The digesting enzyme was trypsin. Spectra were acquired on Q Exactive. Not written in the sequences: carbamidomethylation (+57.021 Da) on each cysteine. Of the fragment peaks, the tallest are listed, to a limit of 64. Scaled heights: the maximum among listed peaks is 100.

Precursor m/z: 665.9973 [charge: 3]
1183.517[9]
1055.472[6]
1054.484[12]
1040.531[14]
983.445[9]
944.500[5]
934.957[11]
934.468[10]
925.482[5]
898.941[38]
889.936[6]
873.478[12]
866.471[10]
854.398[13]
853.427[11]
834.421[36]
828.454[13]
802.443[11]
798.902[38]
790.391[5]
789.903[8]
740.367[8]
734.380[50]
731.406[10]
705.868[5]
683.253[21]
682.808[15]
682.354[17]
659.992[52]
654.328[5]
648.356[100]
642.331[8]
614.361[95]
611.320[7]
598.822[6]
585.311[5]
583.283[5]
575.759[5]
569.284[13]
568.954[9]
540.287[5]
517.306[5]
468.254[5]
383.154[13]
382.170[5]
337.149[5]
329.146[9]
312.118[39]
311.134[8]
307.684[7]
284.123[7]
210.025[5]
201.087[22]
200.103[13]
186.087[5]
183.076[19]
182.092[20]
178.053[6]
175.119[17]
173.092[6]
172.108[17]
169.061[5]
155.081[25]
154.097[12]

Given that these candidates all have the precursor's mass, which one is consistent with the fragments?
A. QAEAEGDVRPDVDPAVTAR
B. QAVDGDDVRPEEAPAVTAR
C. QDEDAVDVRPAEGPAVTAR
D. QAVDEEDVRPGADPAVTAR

A fits best.

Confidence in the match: 99%
Ion assignments: internal-TA-H2O 155.081, a2 172.108, internal-TA 173.092, y1 175.119, b2-H2O 182.092, b2-NH3 183.076, b2 200.103, internal-AE 201.087, internal-DPA 284.123, y6++ 307.684, b3-H2O 311.134, b3-NH3 312.118, b3 329.146, b4-H2O 382.170, b4-NH3 383.154, internal-DVRP 468.254, y5 517.306, b11-H2O++ 575.759, y11++ 598.822, y6 614.361, y12++ 648.356, precursor-H2O+++ 659.992, b13-H2O++ 682.808, y13++ 705.868, y14++ 734.380, y15-H2O++ 789.903, y15-NH3++ 790.391, y15++ 798.902, y8 828.454, y16++ 834.421, y17-H2O++ 889.936, y17++ 898.941, y18++ 934.468, y10 1040.531